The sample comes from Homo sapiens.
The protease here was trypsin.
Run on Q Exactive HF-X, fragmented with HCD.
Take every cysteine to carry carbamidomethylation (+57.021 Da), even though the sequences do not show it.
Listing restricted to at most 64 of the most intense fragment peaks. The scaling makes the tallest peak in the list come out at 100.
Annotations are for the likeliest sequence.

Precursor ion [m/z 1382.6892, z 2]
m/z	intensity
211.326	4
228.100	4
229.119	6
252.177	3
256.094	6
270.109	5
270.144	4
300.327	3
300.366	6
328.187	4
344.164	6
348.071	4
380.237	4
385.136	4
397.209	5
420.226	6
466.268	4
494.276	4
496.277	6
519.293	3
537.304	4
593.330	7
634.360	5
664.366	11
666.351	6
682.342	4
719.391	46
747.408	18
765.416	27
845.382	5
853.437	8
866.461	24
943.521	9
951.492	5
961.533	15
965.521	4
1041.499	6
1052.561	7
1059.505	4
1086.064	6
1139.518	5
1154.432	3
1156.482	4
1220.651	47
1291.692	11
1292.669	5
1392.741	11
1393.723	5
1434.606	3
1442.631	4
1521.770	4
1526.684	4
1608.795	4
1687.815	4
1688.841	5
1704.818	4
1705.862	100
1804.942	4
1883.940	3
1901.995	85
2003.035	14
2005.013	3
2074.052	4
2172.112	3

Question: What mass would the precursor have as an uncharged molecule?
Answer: With 1.00728 as the proton mass, (m/z − 1.00728) × 2 = 2763.364 Da.

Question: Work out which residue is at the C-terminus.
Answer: Arginine (R).

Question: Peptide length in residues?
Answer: Residues: 27.

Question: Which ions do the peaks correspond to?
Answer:
ion	m/z
y_17	1705.862
y_19	1901.995
y_12	1220.651
y_7	719.391
b_8-H3PO4	765.416
y_8	866.461
b_10-H3PO4	961.533
y_20	2003.035
y_13	1291.692
b_7-H3PO4	664.366
y_14	1392.741
y_17++	853.437
b_6-H3PO4	593.330
y_10	1052.561
y_22++	1086.064
b_10-H2O	1041.499
b_2	229.119
b_5-H3PO4	496.277
b_8-H2O	845.382
y_17-NH3	1688.841
y_19++	951.492
int PATPV	466.268
y_21	2074.052
y_18	1804.942
y_5	494.276
y_9	965.521
b_10	1059.505
int PAT	270.144
y_15	1521.770
y_16	1608.795
y_4	380.237
b_3	328.187
y_2	252.177

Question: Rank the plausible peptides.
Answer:
1. VEVVS[+79.9663]PATPVPSETAPASVFPQNGAAR[+6.0201], 0.98

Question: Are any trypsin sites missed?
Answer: It has none.

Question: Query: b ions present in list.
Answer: b2, b3 and b10.

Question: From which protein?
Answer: Histone acetyltransferase KAT5 (KAT5, Q92993), residues 151 to 177.

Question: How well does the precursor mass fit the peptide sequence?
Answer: The error is +2.3 ppm, given a calculated m/z of 1382.6861.